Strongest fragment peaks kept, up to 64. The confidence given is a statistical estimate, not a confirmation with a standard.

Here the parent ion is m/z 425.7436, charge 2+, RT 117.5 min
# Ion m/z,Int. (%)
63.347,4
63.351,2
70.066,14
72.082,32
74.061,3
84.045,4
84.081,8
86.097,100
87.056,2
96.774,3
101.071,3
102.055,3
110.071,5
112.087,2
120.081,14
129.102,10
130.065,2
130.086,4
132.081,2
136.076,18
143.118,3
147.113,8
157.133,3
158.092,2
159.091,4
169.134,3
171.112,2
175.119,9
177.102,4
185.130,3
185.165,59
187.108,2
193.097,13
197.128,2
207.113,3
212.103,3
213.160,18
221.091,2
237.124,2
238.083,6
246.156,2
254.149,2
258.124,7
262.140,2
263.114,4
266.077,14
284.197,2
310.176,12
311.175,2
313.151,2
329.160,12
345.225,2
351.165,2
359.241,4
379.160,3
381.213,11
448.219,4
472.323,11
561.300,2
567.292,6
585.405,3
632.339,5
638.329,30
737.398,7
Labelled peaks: 147.113 = y1, 310.176 = y2, 381.213 = y3, 567.292 = y4, 638.329 = y5, 737.398 = y6, 213.160 = b2, 284.197 = b3, 129.102 = y1-H2O, 130.086 = y1-NH3, 185.165 = a2, 143.118 = int(VA-CO), 171.112 = int(VA), 258.124 = int(AW), 329.160 = int(AWA), 72.082 = immonium V, 84.081 = immonium K-NH3, 86.097 = immonium L/I, 136.076 = immonium Y, 159.091 = immonium W
Peptide candidates:
1. LVAWAYK (99%)
Share of listed intensity explained: 66% | Precursor neutral mass: 849.473 Da

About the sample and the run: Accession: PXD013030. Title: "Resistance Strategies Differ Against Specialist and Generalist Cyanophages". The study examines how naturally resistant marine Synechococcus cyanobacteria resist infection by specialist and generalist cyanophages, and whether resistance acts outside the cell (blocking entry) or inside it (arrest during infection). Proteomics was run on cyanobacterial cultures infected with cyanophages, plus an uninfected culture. Recorded for this sample: organism: Synechococcus; treatment: cyanophage infection. The proteins were cleaved with trypsin. Precursors were fragmented using HCD; instrument: Q Exactive.